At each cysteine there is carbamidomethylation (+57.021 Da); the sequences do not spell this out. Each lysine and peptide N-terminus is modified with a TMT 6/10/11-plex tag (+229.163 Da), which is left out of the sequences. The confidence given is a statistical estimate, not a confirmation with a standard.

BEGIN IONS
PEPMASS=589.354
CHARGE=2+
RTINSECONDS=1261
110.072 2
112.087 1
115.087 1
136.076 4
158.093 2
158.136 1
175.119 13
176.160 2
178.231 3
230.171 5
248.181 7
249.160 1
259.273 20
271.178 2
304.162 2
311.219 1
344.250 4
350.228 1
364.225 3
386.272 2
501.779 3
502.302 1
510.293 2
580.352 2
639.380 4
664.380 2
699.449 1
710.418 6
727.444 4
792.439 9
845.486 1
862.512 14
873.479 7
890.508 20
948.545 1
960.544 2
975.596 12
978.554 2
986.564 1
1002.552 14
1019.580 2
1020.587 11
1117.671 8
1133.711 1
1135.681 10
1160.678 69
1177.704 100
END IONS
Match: RQAAAYIR (98%)
Mods: only the fixed ones; Elemental formula: C49[13C]4H89N16[15N]O13; Theoretical neutral mass: 1176.6930 Da; Source protein: Large ribosomal subunit protein bL17 (rplQ, P20277); Location: 60-67; Taxon: Bacillus subtilis; Precursor neutral mass: 1176.693 Da
Peak assignments: y1 (175.119) | y6 (664.380) | y7 (792.439) | b1 (386.272) | b5 (727.444) | b5++ (364.225) | b6 (890.508) | b7++ (502.302) | y1-NH3 (158.093) | y2-NH3 (271.178) | b4-NH3 (639.380) | b5-NH3 (710.418) | b6-NH3 (873.479) | b7-NH3 (986.564) | a5 (699.449) | a6 (862.512) | prec-H2O++ (580.352) | prec (1177.704) | imm R-NH3 (112.087) | imm Y (136.076) | tag ion (230.171)

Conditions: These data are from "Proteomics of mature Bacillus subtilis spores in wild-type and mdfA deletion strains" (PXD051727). Species of origin: Bacillus subtilis PY79. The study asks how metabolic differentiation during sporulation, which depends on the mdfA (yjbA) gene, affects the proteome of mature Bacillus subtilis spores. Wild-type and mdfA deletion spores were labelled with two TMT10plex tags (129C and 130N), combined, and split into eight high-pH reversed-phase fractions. Experimental condition: strain: PY79; material: mature spores; extract: high pH reversed-phase peptide fraction; fraction: 8. Protease: trypsin. MS used: Orbitrap Fusion.